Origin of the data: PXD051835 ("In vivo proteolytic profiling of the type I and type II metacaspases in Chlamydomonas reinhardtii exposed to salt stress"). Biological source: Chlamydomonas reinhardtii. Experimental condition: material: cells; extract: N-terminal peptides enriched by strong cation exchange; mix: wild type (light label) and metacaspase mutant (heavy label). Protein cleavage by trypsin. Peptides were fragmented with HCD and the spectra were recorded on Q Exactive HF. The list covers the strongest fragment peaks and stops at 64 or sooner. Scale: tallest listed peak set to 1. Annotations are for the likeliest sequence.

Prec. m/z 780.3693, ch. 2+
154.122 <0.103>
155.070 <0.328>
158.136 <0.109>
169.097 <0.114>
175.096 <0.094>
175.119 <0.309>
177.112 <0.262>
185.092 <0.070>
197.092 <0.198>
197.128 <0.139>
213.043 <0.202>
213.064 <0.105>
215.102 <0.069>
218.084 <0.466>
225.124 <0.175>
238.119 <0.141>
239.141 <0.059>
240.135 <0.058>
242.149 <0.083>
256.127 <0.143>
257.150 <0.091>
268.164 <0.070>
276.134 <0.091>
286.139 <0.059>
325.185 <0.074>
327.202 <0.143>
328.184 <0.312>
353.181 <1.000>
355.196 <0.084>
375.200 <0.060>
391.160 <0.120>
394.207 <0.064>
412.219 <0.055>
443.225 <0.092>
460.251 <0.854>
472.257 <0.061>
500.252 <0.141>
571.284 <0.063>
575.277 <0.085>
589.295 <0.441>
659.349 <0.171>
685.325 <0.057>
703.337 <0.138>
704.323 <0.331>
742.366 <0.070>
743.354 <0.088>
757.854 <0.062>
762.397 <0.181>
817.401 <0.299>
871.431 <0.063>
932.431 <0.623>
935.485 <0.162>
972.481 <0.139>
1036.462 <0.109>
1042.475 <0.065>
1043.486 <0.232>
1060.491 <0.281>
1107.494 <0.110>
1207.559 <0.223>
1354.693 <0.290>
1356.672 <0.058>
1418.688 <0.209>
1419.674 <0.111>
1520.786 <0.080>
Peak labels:
| m/z | ion |
|---|---|
| 175.119 | y(1) |
| 460.251 | y(4) |
| 589.295 | y(5) |
| 704.323 | y(6) |
| 817.401 | y(7) |
| 932.431 | y(8) |
| 1060.491 | y(9) |
| 1207.559 | y(10) |
| 225.124 | b(2) |
| 353.181 | b(3) |
| 500.252 | b(4) |
| 443.225 | y(4)-NH3 |
| 571.284 | y(5)-H2O |
| 1042.475 | y(9)-H2O |
| 197.128 | a(2) |
| 325.185 | a(3) |
| 472.257 | a(4) |
| 185.092 | int. PS |
| 242.149 | int. LQ |
| 276.134 | int. QF |
| 286.139 | int. PST |
| 391.160 | int. FQD |
Ranking:
  [Gln->pyro-Glu]-QLQFQDLDEPSTR [99%]
PTMs: cyclisation to pyroglutamate on the N-terminus; Formula: C67H102N18O25; Calculated mass: 1558.7264 Da; Bond coverage: 9 of 12; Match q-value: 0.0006; Protein: PHD-type domain-containing protein (CHLRE_01g018200v5, A0A2K3E5Y3); Residues: 2107-2119